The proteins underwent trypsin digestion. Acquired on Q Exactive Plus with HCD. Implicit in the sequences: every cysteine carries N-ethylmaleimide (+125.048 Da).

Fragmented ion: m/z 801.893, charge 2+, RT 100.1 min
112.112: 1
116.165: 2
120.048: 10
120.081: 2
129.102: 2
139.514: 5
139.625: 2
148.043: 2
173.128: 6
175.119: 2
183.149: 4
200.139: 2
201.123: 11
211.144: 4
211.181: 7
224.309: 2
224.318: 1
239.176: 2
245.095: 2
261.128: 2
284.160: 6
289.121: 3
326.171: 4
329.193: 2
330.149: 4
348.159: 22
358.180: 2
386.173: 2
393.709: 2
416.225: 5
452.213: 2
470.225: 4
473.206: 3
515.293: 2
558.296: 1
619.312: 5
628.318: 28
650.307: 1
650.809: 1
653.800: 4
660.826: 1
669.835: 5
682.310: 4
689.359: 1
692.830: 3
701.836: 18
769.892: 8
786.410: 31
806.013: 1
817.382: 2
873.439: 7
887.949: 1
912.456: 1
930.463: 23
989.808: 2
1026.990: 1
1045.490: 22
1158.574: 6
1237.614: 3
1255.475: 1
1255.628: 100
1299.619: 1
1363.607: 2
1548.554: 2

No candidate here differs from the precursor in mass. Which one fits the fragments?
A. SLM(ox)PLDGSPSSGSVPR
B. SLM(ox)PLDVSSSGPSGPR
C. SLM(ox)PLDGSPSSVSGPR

Best fit: C
b and y ion matches: 16 for A, 12 for B and 18 for C.

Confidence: 99%
Interpreted peaks: 173.128 is a2+ | 175.119 is y1+ | 183.149 is int. PL-CO | 201.123 is b2+ | 211.144 is int. PL | 245.095 is int. M(ox)P | 261.128 is int. LM(ox) | 284.160 is b3-CH4SO+ | 326.171 is int. PLD | 329.193 is y3+ | 330.149 is b3-H2O+ | 348.159 is b3+ | 358.180 is int. LM(ox)P | 393.709 is y8++ | 416.225 is y4+ | 470.225 is int. PLDGS | 473.206 is int. M(ox)PLD | 515.293 is y5+ | 558.296 is b5+ | 619.312 is y13-H2O++ | 628.318 is y13++ | 669.835 is y14-CH4SO++ | 689.359 is y7+ | 692.830 is y14-H2O++ | 701.836 is y14++ | 769.892 is precursor-CH4SO++ | 786.410 is y8+ | 817.382 is b8+ | 873.439 is y9+ | 912.456 is y10-H2O+ | 930.463 is y10+ | 1045.490 is y11+ | 1158.574 is y12+ | 1237.614 is y13-H2O+ | 1255.628 is y13+